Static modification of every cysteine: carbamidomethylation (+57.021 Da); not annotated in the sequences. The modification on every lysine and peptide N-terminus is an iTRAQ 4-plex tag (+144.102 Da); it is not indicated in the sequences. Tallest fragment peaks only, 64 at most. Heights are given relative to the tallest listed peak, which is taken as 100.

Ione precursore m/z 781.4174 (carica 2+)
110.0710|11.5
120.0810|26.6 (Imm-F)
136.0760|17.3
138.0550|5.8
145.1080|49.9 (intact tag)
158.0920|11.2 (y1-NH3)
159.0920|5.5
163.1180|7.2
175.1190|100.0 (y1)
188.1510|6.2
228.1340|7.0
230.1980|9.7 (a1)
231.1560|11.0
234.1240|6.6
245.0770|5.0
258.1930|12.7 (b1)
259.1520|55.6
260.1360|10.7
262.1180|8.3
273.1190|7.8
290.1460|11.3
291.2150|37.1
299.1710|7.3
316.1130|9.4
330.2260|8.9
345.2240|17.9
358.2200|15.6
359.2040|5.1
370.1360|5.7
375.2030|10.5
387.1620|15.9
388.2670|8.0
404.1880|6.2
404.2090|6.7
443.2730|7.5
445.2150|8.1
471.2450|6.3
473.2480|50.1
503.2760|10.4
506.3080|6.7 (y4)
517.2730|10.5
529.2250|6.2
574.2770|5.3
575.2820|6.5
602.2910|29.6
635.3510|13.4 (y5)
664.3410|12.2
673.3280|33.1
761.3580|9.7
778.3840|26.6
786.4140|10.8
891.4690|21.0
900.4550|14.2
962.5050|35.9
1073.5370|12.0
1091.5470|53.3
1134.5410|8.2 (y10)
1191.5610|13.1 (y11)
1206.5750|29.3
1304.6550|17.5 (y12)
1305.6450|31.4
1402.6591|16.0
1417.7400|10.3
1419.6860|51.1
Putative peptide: ILGPAESDEFLAR [0.99]
PTMs: only the fixed ones | Theoretical neutral mass: 1560.8270 Da | Precursor error: -4.3 ppm | Bonds covered: 6 of 12 | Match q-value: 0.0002 | Protein match: E3 ubiquitin-protein ligase UBR4 (Ubr4, A2AN08) | Precursor neutral mass: 1560.820 Da | Order not shown by the fragments: P4-D8, F10-A12

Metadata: The sample originates from Mus musculus. Sample details: material: sperm; itraq mix: Cmtm4 knockout and wild type. Digestion enzyme: trypsin. The instrument used was Q Exactive.